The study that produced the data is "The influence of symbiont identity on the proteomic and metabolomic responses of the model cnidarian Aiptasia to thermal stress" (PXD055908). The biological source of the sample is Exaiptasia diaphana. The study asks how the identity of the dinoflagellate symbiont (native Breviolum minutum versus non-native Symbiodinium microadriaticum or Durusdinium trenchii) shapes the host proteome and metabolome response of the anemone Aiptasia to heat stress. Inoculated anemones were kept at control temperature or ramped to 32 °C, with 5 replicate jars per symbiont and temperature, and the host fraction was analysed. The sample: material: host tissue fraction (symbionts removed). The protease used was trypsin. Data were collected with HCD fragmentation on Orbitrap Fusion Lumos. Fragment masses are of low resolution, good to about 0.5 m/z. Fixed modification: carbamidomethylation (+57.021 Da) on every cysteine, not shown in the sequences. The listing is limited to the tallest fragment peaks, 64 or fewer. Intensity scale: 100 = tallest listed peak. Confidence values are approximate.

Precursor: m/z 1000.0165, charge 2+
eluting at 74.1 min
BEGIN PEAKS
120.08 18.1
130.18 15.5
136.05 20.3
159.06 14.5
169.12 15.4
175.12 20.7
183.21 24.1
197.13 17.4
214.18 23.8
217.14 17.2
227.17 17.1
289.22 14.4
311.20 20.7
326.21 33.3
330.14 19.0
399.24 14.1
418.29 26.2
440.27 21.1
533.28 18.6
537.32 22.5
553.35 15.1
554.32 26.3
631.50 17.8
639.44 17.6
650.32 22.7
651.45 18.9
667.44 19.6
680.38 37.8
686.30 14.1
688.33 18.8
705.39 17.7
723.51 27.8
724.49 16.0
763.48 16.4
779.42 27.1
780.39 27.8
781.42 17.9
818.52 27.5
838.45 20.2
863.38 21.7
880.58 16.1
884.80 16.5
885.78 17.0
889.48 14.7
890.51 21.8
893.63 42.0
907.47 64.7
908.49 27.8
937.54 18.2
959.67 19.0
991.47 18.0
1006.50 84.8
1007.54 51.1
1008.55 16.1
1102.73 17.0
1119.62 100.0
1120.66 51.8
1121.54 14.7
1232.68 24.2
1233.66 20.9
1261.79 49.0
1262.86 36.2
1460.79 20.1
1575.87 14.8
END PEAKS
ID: VNPLDNNLLVQVFDENR
Confidence in the match: near certain, 99%
Mods: none; Monoisotopic mass: 1998.0171 Da; Error: +0.7 ppm; Share of listed intensity explained: 50%; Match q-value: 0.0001; Organism: Exaiptasia diaphana; Measured neutral mass: 1998.018 Da; Residues the ladder does not order: V1-N2
Assigned peaks:
imm(F): 120.08
y1: 175.12
b2-NH3: 197.13
b2: 214.18
y2: 289.22
b3: 311.20
y3: 418.29
y4: 533.28
y5: 680.38
y6: 779.42
b8-NH3: 863.38
b8: 880.58
y7-H2O: 889.48
y7-NH3: 890.51
y15 2+: 893.63
y7: 907.47
y7 isotope: 908.49
y8: 1006.50
y8 isotope: 1007.54
y9: 1119.62
y9 isotope: 1120.66
y10: 1232.68
y10 isotope: 1233.66
y12: 1460.79
y13: 1575.87